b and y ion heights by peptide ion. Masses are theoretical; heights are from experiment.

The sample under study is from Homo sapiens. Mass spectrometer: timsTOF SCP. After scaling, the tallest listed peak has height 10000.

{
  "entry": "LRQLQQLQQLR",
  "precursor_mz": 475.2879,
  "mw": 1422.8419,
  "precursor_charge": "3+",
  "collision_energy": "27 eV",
  "mz": [657.40, 329.21, 655.89, 639.39, 416.26, 544.32, 398.25, 767.45, 785.46, 913.52, 384.23, 880.54, 511.34],
  "intensity": [10000, 9180, 8306, 7368, 6724, 6255, 5674, 4211, 4153, 3567, 3101, 2925, 2808],
  "annotation": ["y5", "y5^2+", "y10^2+", "b5", "y3", "y4", "b3", "b6", "y6", "y7", "b6^2+", "b7", "b4"]
}

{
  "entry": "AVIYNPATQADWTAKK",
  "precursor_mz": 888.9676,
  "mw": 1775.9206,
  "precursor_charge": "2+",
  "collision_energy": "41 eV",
  "mz": [284.20, 633.37, 346.24, 1216.63, 1330.68, 447.29, 1431.69, 748.40],
  "intensity": [10000, 9395, 6465, 4138, 4053, 3447, 3018, 1897],
  "annotation": ["b3", "y5", "y3", "y11", "y12", "y4", "b13", "y6"]
}

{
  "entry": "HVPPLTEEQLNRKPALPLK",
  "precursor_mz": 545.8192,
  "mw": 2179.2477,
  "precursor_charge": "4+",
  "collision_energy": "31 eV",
  "mz": [638.42, 357.25, 818.97, 1036.66, 334.19, 431.24, 544.32],
  "intensity": [10000, 9292, 7578, 7578, 6968, 6060, 4041],
  "annotation": ["y6", "y3", "y14^2+", "y9", "b3", "b4", "b5"]
}

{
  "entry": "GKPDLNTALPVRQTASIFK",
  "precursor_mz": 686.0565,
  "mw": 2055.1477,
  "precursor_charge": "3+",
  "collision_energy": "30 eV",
  "mz": [936.02, 630.38, 665.90, 773.44, 726.38, 881.99, 910.50, 955.53, 573.84, 625.33, 797.42, 294.18, 511.29, 887.50, 794.44, 283.17, 829.98],
  "intensity": [10000, 4854, 3389, 3291, 3093, 2996, 2996, 2996, 2898, 2737, 2639, 2313, 1921, 1824, 1302, 1205, 912],
  "annotation": ["y17^2+", "y11^2+", "y12^2+", "y14^2+", "b7", "b17^2+", "b9", "b18^2+", "y10^2+", "b6", "b8", "y2", "b5", "y16^2+", "y7", "y5^2+", "y15^2+"]
}

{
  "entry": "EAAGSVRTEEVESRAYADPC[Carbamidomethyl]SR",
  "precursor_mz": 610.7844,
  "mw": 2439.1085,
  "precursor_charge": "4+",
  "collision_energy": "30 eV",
  "mz": [519.23, 591.77, 770.35, 422.18, 656.29, 705.83, 939.40, 634.26, 201.09, 451.22, 705.30, 868.36],
  "intensity": [10000, 10000, 9136, 6851, 6543, 6357, 5986, 5801, 5063, 4568, 4321, 3889],
  "annotation": ["y4", "y10^2+", "y13^2+", "y3", "y11^2+", "y12^2+", "y8", "y5", "b2", "b9^2+", "y6", "y7"]
}

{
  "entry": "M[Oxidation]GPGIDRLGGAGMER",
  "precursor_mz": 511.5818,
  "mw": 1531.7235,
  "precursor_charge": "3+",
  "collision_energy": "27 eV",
  "mz": [693.35, 563.26, 664.84, 492.22, 531.26, 587.80, 616.31, 677.30, 620.28],
  "intensity": [10000, 6938, 6748, 6377, 6123, 6064, 5498, 3313, 687],
  "annotation": ["y14^2+", "y5", "y13^2+", "y4", "y10^2+", "y11^2+", "y12^2+", "y7", "y6"]
}

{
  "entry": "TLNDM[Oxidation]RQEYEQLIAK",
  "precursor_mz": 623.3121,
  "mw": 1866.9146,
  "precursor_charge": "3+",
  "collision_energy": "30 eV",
  "mz": [827.40, 770.38, 572.38, 712.86, 432.74, 331.23, 701.42, 883.94, 639.35, 648.78, 444.32, 861.41, 502.73, 591.24, 351.21, 747.35, 584.26, 329.18, 712.81, 993.53, 374.18, 769.35, 1296.55, 218.15, 864.48, 1004.45, 215.14, 444.21, 825.89, 875.40, 1121.58],
  "intensity": [10000, 1343, 1252, 1205, 1138, 1060, 1006, 813, 783, 747, 717, 699, 632, 584, 578, 572, 548, 542, 542, 536, 518, 506, 506, 500, 458, 374, 356, 325, 313, 265, 211],
  "annotation": ["y13^2+", "y12^2+", "y5", "y11^2+", "y7^2+", "y3", "y6", "y14^2+", "y10^2+", "b10^2+", "y4", "b14^2+", "b8^2+", "b5", "y6^2+", "b6", "b9^2+", "b3", "b11^2+", "y8", "b6^2+", "b12^2+", "b10", "y2", "y7", "b8", "b2", "b4", "b13^2+", "b7", "y9"]
}

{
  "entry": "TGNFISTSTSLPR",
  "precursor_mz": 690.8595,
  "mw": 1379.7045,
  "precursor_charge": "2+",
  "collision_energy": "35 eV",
  "mz": [848.45, 420.19, 472.29, 573.34, 273.12, 961.53, 272.17, 533.27, 620.30, 721.35, 385.26, 761.42, 660.37, 909.43, 1222.64, 1108.60],
  "intensity": [10000, 6064, 4768, 4597, 4106, 4082, 3252, 2690, 2617, 2617, 2568, 2469, 1687, 1663, 1149, 807],
  "annotation": ["y8", "b4", "y4", "y5", "b3", "y9", "y2", "b5", "b6", "b7", "y3", "y7", "y6", "b9", "y11", "y10"]
}